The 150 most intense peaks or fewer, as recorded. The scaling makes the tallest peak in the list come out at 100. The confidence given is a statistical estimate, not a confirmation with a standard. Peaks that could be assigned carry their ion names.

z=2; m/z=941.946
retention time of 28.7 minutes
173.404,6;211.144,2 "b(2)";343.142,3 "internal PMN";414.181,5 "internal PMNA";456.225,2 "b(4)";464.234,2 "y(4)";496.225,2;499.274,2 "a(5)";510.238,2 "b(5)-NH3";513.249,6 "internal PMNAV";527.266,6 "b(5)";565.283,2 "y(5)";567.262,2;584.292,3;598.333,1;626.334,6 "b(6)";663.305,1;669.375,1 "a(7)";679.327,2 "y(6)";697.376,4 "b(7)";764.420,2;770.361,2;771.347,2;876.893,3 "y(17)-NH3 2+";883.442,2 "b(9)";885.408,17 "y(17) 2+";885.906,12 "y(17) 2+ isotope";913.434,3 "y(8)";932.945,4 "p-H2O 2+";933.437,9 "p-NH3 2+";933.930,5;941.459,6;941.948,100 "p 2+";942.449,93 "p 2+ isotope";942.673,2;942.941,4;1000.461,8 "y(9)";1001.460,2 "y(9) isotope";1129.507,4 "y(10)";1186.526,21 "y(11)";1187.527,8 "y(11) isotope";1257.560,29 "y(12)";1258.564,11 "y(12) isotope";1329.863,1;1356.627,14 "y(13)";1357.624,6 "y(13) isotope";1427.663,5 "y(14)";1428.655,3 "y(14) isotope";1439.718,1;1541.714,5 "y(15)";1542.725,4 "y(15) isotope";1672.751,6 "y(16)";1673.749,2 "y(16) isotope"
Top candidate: IPMNAVAGESSFNTTTDK, 99%
Mods: none; Formula: C79H127N21O30S; Calculated monoisotopic mass: 1881.8778 Da; Explained intensity: 91%; Backbone bonds with an ion: 13 of 17; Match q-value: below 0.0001; Neutral mass: 1881.877 Da

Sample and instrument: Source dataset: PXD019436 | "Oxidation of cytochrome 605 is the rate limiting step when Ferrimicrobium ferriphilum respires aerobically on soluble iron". Species: Ferrimicrobium acidiphilum DSM 19497. Experimental condition: strain: DSM 19497; material: cells. The proteins were cleaved with trypsin. Acquired on Orbitrap Fusion with HCD.